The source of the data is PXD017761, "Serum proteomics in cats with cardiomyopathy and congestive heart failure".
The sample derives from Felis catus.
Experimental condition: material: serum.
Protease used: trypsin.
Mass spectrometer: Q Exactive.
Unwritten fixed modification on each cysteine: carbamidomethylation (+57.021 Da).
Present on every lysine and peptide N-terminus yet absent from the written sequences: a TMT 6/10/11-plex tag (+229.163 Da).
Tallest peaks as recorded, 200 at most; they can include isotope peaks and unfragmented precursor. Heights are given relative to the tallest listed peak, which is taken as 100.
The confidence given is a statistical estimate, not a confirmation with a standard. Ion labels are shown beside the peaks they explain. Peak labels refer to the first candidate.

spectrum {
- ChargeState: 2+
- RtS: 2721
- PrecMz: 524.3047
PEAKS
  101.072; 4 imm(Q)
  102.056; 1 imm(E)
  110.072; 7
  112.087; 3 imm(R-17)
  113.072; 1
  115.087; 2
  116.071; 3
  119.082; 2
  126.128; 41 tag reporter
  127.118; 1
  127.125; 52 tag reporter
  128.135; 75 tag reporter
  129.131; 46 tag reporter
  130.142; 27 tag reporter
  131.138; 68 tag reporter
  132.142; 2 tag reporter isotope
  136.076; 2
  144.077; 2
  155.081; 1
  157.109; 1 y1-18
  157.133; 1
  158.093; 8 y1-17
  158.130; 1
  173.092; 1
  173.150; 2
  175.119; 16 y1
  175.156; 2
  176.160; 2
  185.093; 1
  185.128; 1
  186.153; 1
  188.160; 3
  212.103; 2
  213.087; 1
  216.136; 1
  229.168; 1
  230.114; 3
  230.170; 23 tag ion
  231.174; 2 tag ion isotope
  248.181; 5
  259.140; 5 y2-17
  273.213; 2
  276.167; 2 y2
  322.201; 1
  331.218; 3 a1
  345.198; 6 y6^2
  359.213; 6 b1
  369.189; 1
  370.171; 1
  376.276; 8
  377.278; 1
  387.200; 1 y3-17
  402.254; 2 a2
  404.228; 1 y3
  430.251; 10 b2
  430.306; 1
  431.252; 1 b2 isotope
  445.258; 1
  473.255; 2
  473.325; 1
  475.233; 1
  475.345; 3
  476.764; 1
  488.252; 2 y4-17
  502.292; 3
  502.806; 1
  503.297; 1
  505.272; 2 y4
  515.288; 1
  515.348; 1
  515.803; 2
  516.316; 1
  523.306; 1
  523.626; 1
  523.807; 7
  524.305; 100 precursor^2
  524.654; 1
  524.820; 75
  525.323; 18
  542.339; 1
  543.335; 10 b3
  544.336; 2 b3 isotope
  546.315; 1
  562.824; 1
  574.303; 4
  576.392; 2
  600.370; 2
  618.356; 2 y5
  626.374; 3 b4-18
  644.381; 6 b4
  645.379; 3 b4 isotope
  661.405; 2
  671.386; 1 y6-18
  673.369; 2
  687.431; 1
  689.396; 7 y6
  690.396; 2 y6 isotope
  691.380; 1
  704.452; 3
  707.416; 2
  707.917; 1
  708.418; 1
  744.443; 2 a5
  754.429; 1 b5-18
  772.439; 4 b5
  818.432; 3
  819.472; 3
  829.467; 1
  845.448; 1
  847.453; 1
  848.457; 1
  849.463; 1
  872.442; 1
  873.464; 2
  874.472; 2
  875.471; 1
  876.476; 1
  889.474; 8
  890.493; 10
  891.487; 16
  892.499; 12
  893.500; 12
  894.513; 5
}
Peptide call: EALTQTR, almost certain, 99%
Elemental formula: C41[13C]4H79N12[15N]O15; Error: +2.4 ppm; Explained intensity: 67%; From protein: Ig-like domain-containing protein (A1BG, A0ABI8APP3); Observed mass: 1046.595 Da; Order taken from the database: none